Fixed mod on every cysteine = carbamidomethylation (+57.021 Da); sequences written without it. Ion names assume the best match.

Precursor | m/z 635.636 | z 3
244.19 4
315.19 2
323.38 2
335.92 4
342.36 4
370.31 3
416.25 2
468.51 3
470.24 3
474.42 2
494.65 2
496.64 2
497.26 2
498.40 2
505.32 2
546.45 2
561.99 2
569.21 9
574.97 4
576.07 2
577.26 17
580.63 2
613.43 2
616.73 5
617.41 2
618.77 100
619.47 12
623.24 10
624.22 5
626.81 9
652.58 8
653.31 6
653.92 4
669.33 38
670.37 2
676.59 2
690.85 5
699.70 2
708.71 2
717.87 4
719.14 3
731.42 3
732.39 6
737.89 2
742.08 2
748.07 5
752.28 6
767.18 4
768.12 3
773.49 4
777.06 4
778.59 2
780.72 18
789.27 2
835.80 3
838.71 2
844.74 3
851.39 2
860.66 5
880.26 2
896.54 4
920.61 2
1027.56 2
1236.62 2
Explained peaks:
y6+: 669.33
y8+: 896.54
y10++: 577.26
b5+: 623.24
b6+: 752.28
b8++: 505.32
b9++: 569.21
b10+: 1236.62
b10++: 618.77
b12++: 731.42
b5+ isotope: 624.22
y6+ isotope: 670.37
Peptide call: DIWHAEPCQVPQPEAK
Confidence in the match: 99%
Alternative assignments: none close
PTMs: only the fixed ones
Formula: C84H125N23O26S
Intensity explained: 52%
Bonds covered: 6 of 15
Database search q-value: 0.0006
Precursor neutral mass: 1903.886 Da

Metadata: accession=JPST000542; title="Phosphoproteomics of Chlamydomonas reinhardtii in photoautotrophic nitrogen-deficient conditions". Conditions of this sample: organism: Chlamydomonas reinhardtii; material: cells; genotype: wild type; medium: photoautotrophic, nitrogen-deficient, air with 5% CO2. Proteins were proteolysed with trypsin. The mass spectrometer was LTQ Orbitrap. The fragment scans are low resolution (about ±0.5 m/z).